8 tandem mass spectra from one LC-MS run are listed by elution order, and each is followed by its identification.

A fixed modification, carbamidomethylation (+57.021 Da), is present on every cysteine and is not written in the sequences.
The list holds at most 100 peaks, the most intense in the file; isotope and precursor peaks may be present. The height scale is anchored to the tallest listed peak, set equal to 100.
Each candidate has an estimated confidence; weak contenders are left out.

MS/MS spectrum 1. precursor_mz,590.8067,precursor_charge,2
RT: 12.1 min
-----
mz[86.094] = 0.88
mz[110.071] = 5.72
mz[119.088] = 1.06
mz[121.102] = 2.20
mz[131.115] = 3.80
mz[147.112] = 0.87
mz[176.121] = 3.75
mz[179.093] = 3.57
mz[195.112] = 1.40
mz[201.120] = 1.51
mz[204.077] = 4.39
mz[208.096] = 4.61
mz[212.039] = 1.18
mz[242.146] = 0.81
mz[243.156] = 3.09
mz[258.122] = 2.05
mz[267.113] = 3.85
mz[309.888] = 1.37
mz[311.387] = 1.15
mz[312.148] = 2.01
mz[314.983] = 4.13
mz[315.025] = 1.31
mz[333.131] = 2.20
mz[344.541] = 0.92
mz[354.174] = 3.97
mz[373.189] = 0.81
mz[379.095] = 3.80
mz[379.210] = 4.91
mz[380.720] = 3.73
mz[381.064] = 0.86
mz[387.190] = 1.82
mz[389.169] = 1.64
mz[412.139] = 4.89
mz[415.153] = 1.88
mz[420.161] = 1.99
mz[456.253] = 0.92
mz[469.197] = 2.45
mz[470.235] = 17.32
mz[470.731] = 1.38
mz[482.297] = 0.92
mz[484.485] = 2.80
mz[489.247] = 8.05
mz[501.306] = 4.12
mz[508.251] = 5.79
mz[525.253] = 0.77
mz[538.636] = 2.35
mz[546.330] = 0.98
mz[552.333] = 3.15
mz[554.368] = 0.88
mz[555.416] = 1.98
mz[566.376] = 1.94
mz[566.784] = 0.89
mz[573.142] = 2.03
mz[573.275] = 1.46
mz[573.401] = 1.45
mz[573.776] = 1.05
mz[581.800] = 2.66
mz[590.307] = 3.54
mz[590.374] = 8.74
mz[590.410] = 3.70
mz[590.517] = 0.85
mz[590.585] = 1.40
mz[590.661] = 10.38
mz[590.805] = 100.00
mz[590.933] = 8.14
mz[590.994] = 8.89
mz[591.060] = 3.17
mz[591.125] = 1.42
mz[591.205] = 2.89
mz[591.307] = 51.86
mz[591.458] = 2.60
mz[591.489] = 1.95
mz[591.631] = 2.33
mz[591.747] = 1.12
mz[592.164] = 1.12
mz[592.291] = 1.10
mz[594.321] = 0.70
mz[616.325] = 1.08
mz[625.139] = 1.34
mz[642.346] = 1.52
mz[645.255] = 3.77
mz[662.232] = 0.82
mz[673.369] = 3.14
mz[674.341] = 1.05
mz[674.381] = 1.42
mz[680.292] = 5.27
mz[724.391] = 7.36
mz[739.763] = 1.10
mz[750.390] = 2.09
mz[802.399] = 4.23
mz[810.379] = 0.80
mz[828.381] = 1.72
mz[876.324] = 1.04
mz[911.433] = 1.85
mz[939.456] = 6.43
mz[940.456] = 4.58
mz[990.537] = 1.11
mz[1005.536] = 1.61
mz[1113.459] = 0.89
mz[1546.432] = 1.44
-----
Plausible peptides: {"LQHEGDGAVVR": "95%"}
Modifications: none | Bond coverage: 5 of 10
Fragment assignments:
86.094	immonium L/I
110.071	immonium H
242.146	b2
379.210	b3
470.235	y9^2
501.306	y5
508.251	b4
525.253	y10-H2O^2
581.800	p-H2O^2
590.805	p^2
616.325	y6
673.369	y7
680.292	b6
802.399	y8
939.456	y9
940.456	y9 isotope

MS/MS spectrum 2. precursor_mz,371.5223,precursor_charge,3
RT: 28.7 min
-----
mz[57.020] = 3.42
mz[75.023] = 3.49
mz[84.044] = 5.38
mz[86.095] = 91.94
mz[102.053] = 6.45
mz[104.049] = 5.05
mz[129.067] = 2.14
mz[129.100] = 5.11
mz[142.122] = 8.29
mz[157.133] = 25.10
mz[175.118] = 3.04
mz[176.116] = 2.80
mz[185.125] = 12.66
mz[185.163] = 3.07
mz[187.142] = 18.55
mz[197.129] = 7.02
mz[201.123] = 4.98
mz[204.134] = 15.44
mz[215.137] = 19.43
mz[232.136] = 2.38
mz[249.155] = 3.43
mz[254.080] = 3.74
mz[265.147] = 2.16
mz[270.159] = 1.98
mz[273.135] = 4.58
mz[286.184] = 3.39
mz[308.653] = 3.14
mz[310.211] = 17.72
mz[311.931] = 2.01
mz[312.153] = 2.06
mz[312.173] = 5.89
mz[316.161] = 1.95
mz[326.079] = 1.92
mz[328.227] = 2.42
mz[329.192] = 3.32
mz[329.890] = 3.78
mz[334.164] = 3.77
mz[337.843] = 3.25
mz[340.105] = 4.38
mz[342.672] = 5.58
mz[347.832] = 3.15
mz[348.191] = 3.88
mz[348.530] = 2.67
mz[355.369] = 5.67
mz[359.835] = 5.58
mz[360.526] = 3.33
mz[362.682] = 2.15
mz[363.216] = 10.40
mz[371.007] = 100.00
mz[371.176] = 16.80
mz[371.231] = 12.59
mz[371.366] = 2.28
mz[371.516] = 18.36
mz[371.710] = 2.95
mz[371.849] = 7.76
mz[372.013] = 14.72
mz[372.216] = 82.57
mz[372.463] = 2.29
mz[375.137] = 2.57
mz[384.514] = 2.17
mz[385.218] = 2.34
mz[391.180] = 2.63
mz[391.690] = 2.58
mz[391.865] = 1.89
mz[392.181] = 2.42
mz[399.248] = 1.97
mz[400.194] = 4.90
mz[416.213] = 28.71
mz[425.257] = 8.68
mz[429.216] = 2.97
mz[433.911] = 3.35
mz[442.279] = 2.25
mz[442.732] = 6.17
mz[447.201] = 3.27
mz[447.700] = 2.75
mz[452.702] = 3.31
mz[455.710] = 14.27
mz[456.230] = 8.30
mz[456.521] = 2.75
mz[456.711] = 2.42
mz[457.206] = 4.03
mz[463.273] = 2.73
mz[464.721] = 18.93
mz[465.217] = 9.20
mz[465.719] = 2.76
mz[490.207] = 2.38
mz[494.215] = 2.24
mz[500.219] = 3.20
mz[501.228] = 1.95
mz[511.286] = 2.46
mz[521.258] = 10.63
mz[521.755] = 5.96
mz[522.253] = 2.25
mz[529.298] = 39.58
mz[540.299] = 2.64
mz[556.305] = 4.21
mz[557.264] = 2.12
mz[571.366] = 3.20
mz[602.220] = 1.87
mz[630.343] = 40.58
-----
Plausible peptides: {"ALENEMLHR": "99%"}
Modifications: none | Bond coverage: 7 of 8
Fragment assignments:
84.044	immonium E-H2O
86.095	immonium L/I
104.049	immonium M
157.133	a2
175.118	y1
185.125	b2
312.173	y2
334.164	y5-H2O^2
391.690	y6-NH3^2
400.194	y6^2
425.257	y3
455.710	y7-H2O^2
464.721	y7^2
521.258	y8^2
521.755	y8^2 isotope
522.253	y8^2 2nd isotope
556.305	y4
557.264	b5

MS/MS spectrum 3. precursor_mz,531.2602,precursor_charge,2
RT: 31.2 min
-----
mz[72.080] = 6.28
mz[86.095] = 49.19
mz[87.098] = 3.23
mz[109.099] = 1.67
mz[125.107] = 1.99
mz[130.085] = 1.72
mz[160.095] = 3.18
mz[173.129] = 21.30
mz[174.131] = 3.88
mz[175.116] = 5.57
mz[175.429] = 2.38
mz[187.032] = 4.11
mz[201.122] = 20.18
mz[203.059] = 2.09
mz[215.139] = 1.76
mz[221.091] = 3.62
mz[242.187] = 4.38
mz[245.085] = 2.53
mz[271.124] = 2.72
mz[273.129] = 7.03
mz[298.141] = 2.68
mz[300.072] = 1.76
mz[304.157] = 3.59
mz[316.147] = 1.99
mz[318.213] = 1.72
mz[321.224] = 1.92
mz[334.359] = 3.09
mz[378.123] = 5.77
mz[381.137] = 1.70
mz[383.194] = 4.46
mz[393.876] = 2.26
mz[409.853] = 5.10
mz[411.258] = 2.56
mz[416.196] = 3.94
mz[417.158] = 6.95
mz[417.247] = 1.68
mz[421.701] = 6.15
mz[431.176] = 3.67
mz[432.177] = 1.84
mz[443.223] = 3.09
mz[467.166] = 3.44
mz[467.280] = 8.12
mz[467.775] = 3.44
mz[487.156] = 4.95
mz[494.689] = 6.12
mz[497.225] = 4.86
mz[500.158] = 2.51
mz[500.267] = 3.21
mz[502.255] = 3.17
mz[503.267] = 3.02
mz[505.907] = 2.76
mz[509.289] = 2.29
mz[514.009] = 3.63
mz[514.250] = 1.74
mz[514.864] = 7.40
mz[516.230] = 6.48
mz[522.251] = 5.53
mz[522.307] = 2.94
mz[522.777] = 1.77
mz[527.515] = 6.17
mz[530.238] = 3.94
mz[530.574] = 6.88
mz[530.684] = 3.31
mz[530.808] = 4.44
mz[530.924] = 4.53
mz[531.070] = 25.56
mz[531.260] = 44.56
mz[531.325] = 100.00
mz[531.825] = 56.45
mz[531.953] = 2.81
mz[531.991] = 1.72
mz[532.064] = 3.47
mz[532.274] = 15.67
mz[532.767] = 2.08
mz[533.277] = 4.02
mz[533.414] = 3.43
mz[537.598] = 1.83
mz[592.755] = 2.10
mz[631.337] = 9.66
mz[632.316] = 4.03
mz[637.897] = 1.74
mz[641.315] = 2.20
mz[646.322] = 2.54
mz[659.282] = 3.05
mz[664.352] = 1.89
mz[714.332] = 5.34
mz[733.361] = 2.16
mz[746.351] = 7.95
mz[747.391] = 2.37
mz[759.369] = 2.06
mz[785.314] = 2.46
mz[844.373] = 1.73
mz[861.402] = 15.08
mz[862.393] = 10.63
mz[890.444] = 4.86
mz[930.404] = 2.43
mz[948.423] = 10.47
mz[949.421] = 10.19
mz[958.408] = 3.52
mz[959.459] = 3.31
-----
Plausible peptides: {"LSDDVDLER": "99%"}
Modifications: none | Bond coverage: 7 of 8
Fragment assignments:
72.080	immonium V
86.095	immonium L/I
87.098	immonium L/I isotope
173.129	a2
174.131	a2 isotope
175.116	y1
201.122	b2
298.141	b3-H2O
304.157	y2
316.147	b3
417.158	internal-SDDV
417.247	y3
431.176	b4
432.177	b4 isotope
514.250	y4-H2O
522.251	p-H2O^2
631.337	y5
746.351	y6
844.373	y7-NH3
861.402	y7
930.404	y8-H2O
948.423	y8
949.421	y8 isotope

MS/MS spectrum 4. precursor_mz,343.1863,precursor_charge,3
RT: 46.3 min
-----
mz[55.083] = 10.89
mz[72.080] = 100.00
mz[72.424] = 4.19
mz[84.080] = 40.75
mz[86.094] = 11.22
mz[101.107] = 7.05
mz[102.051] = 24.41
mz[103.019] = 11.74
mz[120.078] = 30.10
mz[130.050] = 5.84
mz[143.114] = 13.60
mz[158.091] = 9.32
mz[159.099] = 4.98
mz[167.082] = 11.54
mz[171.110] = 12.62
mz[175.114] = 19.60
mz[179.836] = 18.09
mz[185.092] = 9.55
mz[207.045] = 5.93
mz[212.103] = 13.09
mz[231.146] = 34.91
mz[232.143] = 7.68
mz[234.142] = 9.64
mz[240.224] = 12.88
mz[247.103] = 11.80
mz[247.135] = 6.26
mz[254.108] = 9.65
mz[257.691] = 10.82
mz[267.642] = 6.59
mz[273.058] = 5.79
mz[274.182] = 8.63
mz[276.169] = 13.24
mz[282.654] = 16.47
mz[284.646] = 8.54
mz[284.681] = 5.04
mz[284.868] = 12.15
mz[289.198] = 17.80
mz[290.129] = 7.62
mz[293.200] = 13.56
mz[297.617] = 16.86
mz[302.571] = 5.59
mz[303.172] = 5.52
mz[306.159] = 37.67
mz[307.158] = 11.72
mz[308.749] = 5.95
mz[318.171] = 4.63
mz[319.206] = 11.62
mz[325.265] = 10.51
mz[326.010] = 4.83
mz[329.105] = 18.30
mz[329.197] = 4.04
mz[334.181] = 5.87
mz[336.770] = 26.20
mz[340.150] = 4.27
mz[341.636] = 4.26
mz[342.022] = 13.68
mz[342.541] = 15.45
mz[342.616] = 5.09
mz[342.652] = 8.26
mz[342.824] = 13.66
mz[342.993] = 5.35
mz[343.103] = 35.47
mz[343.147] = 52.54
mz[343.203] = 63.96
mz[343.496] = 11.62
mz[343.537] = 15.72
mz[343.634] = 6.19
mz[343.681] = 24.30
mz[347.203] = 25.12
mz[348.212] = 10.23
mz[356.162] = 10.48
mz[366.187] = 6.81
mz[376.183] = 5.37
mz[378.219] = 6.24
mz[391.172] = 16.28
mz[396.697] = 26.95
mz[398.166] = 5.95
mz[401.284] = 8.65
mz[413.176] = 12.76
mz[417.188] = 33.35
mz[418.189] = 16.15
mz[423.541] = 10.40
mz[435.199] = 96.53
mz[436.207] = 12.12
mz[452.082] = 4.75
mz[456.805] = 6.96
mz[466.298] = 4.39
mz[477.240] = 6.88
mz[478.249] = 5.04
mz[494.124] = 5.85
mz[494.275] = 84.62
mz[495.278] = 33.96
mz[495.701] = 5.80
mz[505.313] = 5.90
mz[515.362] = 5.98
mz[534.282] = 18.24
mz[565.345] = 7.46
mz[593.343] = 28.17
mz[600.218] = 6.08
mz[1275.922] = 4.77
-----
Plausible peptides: {"KFAFVEMR": "95%"}
Modifications: none | Bond coverage: 5 of 7
Fragment assignments:
72.080	immonium V
84.080	immonium K-NH3
101.107	a1
120.078	immonium F
158.091	y1-NH3
267.642	y4^2
276.169	b2
306.159	y2
319.206	a3
329.197	b3-H2O
347.203	b3
376.183	internal-FVE
417.188	y3-H2O
418.189	y3-H2O isotope
435.199	y3
436.207	y3 isotope
477.240	b4-NH3
494.275	b4
495.278	b4 isotope
565.345	a5
593.343	b5

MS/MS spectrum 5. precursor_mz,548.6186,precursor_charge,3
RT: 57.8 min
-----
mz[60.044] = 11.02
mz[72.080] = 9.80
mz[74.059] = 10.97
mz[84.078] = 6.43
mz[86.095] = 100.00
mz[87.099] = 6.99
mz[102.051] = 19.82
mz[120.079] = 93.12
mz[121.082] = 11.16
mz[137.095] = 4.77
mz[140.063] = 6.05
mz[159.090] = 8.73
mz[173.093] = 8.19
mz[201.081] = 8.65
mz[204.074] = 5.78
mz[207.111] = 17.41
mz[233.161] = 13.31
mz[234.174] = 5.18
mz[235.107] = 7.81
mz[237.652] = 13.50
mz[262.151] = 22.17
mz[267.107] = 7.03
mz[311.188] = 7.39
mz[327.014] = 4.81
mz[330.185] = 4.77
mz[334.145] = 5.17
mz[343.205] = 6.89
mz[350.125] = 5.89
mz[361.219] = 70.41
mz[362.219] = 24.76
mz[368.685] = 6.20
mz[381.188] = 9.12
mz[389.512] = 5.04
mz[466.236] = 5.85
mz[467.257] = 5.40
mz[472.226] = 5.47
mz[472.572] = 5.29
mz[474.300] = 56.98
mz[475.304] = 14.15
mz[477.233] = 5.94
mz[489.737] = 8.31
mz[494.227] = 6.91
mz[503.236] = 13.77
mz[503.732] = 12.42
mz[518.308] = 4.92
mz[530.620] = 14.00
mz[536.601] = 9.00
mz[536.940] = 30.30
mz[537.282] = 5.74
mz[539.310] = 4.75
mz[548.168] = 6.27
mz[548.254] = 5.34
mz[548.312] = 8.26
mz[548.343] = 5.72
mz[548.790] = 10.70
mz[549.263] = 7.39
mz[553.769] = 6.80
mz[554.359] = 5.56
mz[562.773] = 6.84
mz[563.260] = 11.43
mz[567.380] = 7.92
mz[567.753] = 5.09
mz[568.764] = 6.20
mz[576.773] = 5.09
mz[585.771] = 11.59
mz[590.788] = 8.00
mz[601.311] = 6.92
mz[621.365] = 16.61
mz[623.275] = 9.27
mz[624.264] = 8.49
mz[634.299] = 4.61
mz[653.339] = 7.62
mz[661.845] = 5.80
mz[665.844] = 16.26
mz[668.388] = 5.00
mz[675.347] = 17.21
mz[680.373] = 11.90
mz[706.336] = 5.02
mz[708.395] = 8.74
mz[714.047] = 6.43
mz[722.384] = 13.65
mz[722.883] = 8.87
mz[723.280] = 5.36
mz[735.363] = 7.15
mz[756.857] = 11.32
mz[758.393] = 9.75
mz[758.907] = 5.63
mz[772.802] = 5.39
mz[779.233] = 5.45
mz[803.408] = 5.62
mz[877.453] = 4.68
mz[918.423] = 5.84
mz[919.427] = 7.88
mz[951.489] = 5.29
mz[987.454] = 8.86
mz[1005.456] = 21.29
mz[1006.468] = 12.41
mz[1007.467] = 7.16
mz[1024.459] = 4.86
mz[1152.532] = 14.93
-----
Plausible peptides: {"EAIEHLGADSFLVSR": "99%"}
Modifications: none | Bond coverage: 10 of 14
Fragment assignments:
60.044	immonium S
72.080	immonium V
86.095	immonium L/I
87.099	immonium L/I isotope
120.079	immonium F
121.082	immonium F isotope
173.093	a2
207.111	internal-SF-CO
235.107	internal-SF
237.652	y4^2
262.151	y2
267.107	internal-EH
311.188	y5^2
343.205	y3-H2O
361.219	y3
474.300	y4
475.304	y4 isotope
503.236	b10-H2O^2
576.773	b11-H2O^2
585.771	b11^2
601.311	y11^2
621.365	y5
665.844	y12^2
675.347	b6-H2O
708.395	y6
722.384	y13^2
722.883	y13^2 isotope
735.363	b14^2
803.408	b8-H2O
877.453	y8-NH3
918.423	b9-H2O
951.489	y9
1005.456	b10-H2O
1006.468	b10-H2O isotope
1007.467	b10-H2O 2nd isotope
1152.532	b11-H2O

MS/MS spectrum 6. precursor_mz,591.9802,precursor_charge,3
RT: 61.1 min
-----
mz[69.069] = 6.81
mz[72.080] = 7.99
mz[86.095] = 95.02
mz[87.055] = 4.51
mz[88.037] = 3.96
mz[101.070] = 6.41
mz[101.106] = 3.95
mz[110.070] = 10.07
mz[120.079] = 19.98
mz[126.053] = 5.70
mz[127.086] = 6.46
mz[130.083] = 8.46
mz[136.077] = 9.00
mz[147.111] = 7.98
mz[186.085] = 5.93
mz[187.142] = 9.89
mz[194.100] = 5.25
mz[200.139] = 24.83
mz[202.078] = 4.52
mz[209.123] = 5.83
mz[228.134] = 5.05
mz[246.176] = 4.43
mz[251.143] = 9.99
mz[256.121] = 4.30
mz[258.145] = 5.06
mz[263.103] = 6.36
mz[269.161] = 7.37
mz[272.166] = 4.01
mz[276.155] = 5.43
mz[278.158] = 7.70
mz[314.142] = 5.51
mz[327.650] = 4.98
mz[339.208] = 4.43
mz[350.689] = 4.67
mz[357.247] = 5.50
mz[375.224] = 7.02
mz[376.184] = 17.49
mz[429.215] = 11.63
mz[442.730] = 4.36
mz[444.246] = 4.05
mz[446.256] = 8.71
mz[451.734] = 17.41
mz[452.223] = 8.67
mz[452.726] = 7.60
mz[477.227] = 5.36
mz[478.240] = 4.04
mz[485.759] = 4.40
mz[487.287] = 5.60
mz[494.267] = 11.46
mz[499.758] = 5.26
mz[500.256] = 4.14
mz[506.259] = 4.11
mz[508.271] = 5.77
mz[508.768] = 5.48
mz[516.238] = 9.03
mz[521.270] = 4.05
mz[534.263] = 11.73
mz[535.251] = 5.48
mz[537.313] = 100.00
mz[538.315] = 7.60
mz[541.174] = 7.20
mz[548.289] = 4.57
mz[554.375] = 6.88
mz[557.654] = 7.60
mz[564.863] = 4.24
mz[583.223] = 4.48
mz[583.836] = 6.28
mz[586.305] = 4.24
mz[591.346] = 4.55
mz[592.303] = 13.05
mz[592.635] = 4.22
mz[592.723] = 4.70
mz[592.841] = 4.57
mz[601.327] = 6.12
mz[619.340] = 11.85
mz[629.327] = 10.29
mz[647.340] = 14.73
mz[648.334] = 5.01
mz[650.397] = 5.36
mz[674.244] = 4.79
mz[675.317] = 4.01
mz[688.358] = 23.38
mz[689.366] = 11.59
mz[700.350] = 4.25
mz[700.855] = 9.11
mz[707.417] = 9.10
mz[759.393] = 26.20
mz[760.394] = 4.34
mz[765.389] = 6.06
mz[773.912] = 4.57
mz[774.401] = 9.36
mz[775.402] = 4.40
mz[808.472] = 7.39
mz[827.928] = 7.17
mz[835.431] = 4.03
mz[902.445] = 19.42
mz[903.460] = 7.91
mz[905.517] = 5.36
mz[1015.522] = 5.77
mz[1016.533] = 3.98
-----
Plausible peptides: {"NIIHFYNLANQAVEK": "99%"}
Modifications: none | Bond coverage: 8 of 14
Fragment assignments:
72.080	immonium V
86.095	immonium L/I
87.055	a1
101.070	immonium Q
101.106	immonium K
110.070	immonium H
120.079	immonium F
136.077	immonium Y
147.111	y1
200.139	a2
228.134	b2
258.145	y2-H2O
276.155	y2
314.142	internal-ANQ
375.224	y3
442.730	b7-H2O^2
446.256	y4
451.734	b7^2
499.758	b8-NH3^2
500.256	b8-NH3^2 isotope
508.271	b8^2
508.768	b8^2 isotope
688.358	y6
689.366	y6 isotope
700.350	b12^2
759.393	y7
760.394	y7 isotope
765.389	y13-NH3^2
773.912	y13^2
902.445	b7
1015.522	b8
1016.533	b8 isotope

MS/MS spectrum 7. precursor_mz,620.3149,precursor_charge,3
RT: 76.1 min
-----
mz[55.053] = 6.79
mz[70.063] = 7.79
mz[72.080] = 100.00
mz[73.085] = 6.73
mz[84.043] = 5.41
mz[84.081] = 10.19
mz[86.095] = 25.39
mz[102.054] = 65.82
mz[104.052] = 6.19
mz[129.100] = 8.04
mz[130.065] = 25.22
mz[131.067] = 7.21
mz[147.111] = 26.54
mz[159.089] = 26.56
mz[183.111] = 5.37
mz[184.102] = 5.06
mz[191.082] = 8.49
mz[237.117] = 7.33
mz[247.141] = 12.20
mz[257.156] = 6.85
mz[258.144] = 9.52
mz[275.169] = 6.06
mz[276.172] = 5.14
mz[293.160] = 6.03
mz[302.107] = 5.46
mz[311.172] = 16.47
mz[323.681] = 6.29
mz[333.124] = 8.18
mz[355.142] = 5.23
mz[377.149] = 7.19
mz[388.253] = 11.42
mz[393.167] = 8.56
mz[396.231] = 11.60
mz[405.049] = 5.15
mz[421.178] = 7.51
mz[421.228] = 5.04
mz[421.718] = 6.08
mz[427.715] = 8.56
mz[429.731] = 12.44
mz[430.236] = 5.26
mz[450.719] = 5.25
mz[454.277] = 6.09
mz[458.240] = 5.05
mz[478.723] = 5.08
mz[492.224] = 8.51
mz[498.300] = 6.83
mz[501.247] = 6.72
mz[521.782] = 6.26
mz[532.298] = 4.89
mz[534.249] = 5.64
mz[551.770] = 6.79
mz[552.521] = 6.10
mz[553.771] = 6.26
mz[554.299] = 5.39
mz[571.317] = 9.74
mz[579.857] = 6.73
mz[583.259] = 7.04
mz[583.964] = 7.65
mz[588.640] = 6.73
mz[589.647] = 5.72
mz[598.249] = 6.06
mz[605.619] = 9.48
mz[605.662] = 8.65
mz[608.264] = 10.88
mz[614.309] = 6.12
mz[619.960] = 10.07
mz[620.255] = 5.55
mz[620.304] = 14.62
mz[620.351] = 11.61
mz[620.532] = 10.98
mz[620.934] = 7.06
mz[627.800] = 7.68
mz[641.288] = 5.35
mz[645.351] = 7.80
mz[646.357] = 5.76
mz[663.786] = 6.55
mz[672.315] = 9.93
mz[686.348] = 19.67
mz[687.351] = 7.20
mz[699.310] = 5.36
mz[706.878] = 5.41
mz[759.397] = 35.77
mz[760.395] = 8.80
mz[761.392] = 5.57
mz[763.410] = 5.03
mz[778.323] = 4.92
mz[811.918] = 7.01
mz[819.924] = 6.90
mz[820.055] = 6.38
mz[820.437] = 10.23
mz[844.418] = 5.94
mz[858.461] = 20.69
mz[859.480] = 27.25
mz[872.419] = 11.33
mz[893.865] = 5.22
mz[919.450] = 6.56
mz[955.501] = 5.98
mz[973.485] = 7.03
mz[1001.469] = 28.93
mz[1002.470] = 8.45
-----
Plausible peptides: {"NPVFLDWEVNEQLQK": "99%"}
Modifications: none | Bond coverage: 11 of 14
Fragment assignments:
70.063	immonium P
72.080	immonium V
84.043	immonium E-H2O
84.081	immonium K-NH3
86.095	immonium L/I
102.054	immonium E
129.100	y1-H2O
147.111	y1
159.089	immonium W
247.141	internal-VF
258.144	y2-NH3
275.169	y2
293.160	b3-H2O
311.172	b3
388.253	y3
421.228	y7-NH3^2
429.731	y7^2
430.236	y7^2 isotope
458.240	b4
498.300	y4-H2O
554.299	b5-NH3
571.317	b5
614.309	p-H2O^3
645.351	y5
646.357	y5 isotope
686.348	b6
687.351	b6 isotope
759.397	y6
760.395	y6 isotope
761.392	y6 2nd isotope
858.461	y7
872.419	b7
1001.469	b8
1002.470	b8 isotope

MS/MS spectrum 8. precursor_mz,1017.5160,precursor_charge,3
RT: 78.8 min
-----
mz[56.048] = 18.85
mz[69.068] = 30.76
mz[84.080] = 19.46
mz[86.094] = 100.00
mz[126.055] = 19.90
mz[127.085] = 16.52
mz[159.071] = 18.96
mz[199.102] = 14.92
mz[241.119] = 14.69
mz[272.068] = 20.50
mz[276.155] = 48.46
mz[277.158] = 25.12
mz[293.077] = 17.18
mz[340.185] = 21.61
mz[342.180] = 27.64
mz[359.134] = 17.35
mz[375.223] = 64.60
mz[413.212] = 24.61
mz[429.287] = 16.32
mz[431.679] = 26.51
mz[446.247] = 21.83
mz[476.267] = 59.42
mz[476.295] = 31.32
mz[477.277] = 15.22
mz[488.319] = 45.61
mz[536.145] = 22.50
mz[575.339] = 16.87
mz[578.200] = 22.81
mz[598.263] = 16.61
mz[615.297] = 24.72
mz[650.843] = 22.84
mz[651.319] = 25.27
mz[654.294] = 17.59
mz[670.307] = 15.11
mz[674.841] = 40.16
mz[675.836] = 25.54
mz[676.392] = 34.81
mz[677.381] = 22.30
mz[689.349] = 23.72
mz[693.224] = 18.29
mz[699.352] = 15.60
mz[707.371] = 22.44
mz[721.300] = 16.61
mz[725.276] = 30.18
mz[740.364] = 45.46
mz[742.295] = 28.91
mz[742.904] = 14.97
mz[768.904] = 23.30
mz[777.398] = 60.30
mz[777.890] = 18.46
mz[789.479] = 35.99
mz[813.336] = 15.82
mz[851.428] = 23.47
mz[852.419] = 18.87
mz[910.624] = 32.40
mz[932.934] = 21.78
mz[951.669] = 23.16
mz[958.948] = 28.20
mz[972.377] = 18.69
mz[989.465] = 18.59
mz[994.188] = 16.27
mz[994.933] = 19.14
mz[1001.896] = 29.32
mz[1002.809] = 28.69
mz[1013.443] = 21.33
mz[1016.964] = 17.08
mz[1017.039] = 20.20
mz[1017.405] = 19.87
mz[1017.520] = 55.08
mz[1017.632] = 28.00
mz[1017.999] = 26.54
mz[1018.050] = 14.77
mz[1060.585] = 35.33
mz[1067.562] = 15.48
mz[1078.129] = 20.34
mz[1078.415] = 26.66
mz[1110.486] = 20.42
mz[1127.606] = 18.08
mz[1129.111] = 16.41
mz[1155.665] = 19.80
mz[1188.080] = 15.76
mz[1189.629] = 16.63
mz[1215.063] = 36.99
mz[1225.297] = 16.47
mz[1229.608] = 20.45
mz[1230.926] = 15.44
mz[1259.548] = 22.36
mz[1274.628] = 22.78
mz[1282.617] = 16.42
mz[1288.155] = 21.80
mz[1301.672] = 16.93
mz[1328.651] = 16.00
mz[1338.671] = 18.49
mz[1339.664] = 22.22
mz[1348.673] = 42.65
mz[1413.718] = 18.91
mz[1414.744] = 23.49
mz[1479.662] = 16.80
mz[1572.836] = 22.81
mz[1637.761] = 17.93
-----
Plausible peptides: {"KFVLPENANTDAISAMCQDGVLTVTVEK": "90%"}
Modifications: only the fixed ones | Bond coverage: 13 of 27
Fragment assignments:
84.080	immonium K-NH3
86.094	immonium L/I
276.155	y2
340.185	internal-LPE
375.223	y3
476.267	y4
488.319	b4
575.339	y5
650.843	b12^2
674.841	y12^2
676.392	y6
707.371	b13^2
740.364	y13^2
777.398	b15-H2O^2
789.479	y7
1060.585	y10
1188.080	b22^2
1229.608	b11
1282.617	b12-H2O
1288.155	b24^2
1338.671	b25^2
1348.673	y12
1413.718	b13
1637.761	y15

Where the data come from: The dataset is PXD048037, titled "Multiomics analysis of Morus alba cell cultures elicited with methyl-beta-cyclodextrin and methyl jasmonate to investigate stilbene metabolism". The specimen is from Morus alba. The sample: material: suspension culture cells; extract: total protein, phenol extraction, tryptic digest. The enzyme used for digestion was trypsin. MS instrument: 6550 iFunnel Q-TOF LC/MS | fragmentation: CID.